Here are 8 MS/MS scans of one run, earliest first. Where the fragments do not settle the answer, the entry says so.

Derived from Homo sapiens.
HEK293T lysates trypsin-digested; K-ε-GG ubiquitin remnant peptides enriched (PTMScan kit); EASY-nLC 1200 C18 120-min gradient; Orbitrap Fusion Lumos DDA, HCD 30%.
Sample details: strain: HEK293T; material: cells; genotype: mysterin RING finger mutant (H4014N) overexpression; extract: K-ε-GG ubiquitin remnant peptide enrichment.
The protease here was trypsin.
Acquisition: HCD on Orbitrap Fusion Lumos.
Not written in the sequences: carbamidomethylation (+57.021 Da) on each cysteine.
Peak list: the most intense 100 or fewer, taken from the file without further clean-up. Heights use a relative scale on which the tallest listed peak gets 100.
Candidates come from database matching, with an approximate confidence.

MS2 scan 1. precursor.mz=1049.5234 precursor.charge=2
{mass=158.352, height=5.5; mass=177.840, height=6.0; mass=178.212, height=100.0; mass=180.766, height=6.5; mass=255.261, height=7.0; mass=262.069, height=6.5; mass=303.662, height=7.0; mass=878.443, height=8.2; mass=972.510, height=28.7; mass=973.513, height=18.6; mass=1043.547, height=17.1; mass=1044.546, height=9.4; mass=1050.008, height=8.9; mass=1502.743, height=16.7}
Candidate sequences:
1) VGEGPGVCWLAPEQTAGK(gg)K (low, 55%)
Labelled peaks: y8 (972.510), y9 +A (1043.547), y12 +CWL (1502.743), y15^2+ +PGV (878.443), y8 isotope (973.513), y9 isotope (1044.546)

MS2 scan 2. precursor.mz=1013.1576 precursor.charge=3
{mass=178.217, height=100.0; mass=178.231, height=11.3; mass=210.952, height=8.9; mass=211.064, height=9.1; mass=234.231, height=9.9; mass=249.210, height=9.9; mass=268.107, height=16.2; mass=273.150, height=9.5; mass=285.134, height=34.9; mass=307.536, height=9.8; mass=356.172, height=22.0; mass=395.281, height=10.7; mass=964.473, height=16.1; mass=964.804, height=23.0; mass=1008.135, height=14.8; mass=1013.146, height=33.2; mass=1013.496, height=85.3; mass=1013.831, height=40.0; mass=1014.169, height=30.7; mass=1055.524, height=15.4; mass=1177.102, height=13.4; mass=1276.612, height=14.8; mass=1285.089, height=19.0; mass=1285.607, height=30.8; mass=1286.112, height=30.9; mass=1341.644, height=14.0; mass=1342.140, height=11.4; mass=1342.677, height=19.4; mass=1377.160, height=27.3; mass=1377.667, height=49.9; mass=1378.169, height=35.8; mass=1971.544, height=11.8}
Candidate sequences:
1) FHAIGCLETVEGEK(gg)QQEHEVQWLR (low, 60%)
Labelled peaks: y16^2+ (1055.524), y20^2+ (1285.089), y21^2+ +I (1341.644), y22^2+ +A (1377.160), b2 +FH (285.134), b3 +A (356.172), y20-17^2+ (1276.612), y21^2+ isotope (1342.140), y22^2+ isotope (1377.667), y22^2+ 2nd isotope (1378.169)

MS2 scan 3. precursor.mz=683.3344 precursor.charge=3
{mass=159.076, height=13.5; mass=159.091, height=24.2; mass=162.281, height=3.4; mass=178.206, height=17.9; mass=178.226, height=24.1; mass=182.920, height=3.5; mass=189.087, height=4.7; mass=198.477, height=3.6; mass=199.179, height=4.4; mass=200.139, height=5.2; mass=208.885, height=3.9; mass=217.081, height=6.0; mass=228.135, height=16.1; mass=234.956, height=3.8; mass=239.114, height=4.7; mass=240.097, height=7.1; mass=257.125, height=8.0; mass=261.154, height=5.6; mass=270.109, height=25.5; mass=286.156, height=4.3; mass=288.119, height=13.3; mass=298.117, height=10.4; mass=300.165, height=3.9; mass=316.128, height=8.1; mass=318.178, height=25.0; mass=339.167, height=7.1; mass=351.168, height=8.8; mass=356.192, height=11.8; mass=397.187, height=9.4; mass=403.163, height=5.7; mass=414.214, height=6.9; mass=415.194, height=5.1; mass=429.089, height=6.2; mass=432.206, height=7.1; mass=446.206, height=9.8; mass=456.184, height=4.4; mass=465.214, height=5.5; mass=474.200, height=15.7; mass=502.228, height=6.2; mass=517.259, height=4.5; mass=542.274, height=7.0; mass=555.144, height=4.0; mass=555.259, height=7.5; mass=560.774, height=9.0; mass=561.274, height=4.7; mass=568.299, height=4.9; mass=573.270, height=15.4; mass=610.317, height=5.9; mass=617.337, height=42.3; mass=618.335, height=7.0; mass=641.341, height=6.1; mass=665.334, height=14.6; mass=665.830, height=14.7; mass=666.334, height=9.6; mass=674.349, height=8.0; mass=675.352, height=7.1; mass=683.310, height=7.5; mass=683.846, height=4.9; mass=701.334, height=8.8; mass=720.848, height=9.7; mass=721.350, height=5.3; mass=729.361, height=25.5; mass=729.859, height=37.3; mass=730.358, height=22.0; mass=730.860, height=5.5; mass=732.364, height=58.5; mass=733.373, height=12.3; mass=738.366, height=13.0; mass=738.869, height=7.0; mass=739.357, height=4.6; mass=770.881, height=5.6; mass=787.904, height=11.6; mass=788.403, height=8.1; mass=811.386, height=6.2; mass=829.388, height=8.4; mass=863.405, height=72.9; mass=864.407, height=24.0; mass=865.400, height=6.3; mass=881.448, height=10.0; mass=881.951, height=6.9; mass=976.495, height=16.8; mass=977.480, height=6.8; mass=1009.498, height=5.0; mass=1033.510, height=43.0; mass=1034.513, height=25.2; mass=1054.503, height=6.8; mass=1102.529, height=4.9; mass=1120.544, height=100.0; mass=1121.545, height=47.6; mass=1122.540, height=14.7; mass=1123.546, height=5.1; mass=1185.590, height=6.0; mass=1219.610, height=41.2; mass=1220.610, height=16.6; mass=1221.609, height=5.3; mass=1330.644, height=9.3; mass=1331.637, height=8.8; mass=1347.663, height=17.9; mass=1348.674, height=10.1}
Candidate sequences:
1) ASEWVQQVSGLMDGK(gg)GGGK (very high, 98%)
Labelled peaks: y3 +GGK (261.154), y4 +G (318.178), y6 +GK(gg) (617.337), y7 +D (732.364), y8 +M (863.405), y8^2+ (432.206), y9 +L (976.495), y10 +G (1033.510), y10^2+ (517.259), y11 +S (1120.544), y11^2+ (560.774), y12 +V (1219.610), y12^2+ (610.317), y13 +Q (1347.663), y13^2+ (674.349), y14^2+ +Q (738.366), y15^2+ +V (787.904), b2 +AS (159.076), b3 +E (288.119), b4 +W (474.200), b5 +V (573.270), b6 +Q (701.334), b7 +Q (829.388), b11 (1185.590), y4-18 (300.165), y11-18 (1102.529), y13-17 (1330.644), y13-18^2+ (665.334), y13-17^2+ (665.830), y14-18^2+ (729.361), y14-17^2+ (729.859), b3-18 (270.109), b4-18 (456.184), b5-18 (555.259), b7-18 (811.386), b10-18 (1054.503), a4 (446.206), int. SE-28 (189.087), int. VQ-28 (200.139), int. SE (217.081), int. VQ (228.135), int. QQ (257.125), int. WV (286.156), int. EW-18 (298.117), int. EW (316.128), int. VQQ (356.192), int. SEW (403.163), int. WVQ (414.214), int. DGK(gg) (415.194), int. SEWV (502.228), int. WVQQ (542.274), imm W (159.091), y11^2+ isotope (561.274), y6 isotope (618.335), y13-17^2+ isotope (666.334), y14-17^2+ isotope (730.358), y14-17^2+ 2nd isotope (730.860), y7 isotope (733.373), y14^2+ isotope (738.869), y15^2+ isotope (788.403), y8 isotope (864.407), y10 isotope (1034.513), y11 isotope (1121.545), y11 2nd isotope (1122.540), y11 3rd isotope (1123.546), y12 isotope (1220.610), y12 2nd isotope (1221.609), y13-17 isotope (1331.637), y13 isotope (1348.674)

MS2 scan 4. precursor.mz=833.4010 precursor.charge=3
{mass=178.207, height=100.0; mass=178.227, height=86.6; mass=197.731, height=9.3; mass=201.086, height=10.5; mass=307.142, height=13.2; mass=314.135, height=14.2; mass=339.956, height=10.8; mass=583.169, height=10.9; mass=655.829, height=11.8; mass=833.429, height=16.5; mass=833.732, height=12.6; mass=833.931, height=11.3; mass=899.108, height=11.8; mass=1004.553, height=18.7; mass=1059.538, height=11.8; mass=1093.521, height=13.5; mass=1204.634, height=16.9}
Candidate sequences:
1) SPELQEEFGYNAETQK(gg)LLCK (low, 60%)
Labelled peaks: y2 +CK (307.142), y7 (1004.553), y9 +AE (1204.634), b3 +SPE (314.135)

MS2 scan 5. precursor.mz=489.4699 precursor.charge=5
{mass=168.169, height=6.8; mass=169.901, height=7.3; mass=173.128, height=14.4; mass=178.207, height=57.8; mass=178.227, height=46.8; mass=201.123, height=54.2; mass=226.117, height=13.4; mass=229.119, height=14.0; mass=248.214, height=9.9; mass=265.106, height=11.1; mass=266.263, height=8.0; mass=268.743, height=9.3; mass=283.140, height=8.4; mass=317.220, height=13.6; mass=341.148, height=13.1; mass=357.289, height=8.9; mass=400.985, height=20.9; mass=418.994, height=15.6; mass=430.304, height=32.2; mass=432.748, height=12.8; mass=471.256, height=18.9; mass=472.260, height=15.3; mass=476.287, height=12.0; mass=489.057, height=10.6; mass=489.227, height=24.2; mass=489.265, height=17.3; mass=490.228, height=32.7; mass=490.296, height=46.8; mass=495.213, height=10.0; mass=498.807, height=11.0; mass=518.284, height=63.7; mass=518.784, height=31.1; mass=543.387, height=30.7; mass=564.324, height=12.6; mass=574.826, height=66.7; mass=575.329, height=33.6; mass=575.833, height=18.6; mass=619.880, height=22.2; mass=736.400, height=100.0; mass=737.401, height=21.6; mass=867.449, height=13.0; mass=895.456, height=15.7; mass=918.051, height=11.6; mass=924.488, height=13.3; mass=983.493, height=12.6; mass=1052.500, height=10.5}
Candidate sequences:
1) LSSSIIHEIDSILGNKPYSK(gg)K (low, 50%)
2) LSSSIIHEIDSILGNKPYSKK(gg) (low, 40%)
Labelled peaks for the first candidate: y3 +SK(gg)K (476.287), y5 +PY (736.400), y6^2+ +K (432.748), y8^2+ +GN (518.284), y9^2+ +L (574.826), b2 +LS (201.123), b8 (867.449), a2 (173.128), int. ID (229.119), y8^2+ isotope (518.784), y9^2+ isotope (575.329), y9^2+ 2nd isotope (575.833), y5 isotope (737.401)

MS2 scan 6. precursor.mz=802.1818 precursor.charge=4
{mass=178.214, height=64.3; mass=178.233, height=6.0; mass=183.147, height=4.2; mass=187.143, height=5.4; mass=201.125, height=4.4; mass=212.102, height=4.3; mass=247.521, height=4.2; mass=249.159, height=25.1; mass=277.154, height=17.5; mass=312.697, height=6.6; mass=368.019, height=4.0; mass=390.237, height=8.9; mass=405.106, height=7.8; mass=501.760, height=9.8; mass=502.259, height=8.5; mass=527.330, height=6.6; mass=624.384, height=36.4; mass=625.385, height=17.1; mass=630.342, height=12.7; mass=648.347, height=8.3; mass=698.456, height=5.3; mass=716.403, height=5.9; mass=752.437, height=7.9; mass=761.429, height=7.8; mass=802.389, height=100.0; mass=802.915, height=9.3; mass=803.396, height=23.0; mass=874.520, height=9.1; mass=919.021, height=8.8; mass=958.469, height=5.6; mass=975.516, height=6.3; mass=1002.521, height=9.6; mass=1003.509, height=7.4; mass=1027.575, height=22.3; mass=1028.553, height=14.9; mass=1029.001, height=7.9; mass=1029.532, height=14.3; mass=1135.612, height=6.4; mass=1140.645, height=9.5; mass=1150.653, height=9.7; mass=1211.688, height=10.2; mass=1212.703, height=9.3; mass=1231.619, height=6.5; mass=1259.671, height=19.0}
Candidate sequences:
1) YLILPVHSNIPMMDQK(gg)AIFQQPPVGVR (high, 90%)
Labelled peaks: y5 (527.330), y6 +P (624.384), y6^2+ (312.697), y7 +Q (752.437), y9 +FQ (1027.575), y10 +I (1140.645), y11 +A (1211.688), b2 +YL (277.154), b3 +I (390.237), b10 (1150.653), a2 (249.159), int. PVHSNI (648.347), y6 isotope (625.385)

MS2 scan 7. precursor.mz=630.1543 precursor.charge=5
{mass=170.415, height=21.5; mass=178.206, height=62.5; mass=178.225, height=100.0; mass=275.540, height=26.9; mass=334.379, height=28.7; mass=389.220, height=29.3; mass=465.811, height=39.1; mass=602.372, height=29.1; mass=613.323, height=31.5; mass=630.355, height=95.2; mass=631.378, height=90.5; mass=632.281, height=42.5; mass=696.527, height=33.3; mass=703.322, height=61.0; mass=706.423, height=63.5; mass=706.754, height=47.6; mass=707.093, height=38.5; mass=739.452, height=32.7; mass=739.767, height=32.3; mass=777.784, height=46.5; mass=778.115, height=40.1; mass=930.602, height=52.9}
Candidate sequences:
1) K(gg)CSAAALDVLANVYRDELLPHILPLLK (low, 60%)
Labelled peaks: y8 (930.602), y8^2+ (465.811), y18^3+ (706.423), y19^3+ +V (739.452), y20^3+ +D (777.784), b5 (632.281), b6 +A (703.322), y18^3+ isotope (706.754), y18^3+ 2nd isotope (707.093), y20^3+ isotope (778.115)

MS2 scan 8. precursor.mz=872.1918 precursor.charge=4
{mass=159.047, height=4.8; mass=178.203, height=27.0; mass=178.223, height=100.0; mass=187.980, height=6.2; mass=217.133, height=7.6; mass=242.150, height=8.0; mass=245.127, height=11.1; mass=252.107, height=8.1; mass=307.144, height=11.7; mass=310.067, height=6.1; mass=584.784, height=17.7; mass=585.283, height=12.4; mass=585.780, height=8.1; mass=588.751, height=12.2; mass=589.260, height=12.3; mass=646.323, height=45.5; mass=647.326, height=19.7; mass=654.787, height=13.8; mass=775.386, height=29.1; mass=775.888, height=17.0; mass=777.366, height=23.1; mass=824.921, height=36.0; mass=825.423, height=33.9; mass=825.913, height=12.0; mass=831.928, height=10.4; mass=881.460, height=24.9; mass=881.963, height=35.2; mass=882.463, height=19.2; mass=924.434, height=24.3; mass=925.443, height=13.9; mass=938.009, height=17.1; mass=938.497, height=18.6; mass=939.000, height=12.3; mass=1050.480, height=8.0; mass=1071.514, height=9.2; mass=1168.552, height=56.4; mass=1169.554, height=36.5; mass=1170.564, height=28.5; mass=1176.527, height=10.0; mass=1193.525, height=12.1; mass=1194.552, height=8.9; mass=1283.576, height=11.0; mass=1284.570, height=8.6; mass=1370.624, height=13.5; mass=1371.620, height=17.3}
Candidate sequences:
1) NHELSGLNK(gg)EELAVLLLQSDPFFMPEICK (high, 90%)
Labelled peaks: y2 +CK (307.144), y5 +PEI (646.323), y6 +M (777.366), y7 +F (924.434), y8 +F (1071.514), y9 +P (1168.552), y9^2+ (584.784), y10 +D (1283.576), y11 +S (1370.624), b2 +NH (252.107), b13^2+ (775.386), b14^2+ +V (824.921), b15^2+ +L (881.460), b16^2+ +L (938.009), int. PF-28 (217.133), int. LQ (242.150), int. PF (245.127), y9^2+ isotope (585.283), y9^2+ 2nd isotope (585.780), y5 isotope (647.326), b13^2+ isotope (775.888), b14^2+ isotope (825.423), b15^2+ isotope (881.963), b15^2+ 2nd isotope (882.463), y7 isotope (925.443), y9 isotope (1169.554), y9 2nd isotope (1170.564), y10 isotope (1284.570), y11 isotope (1371.620)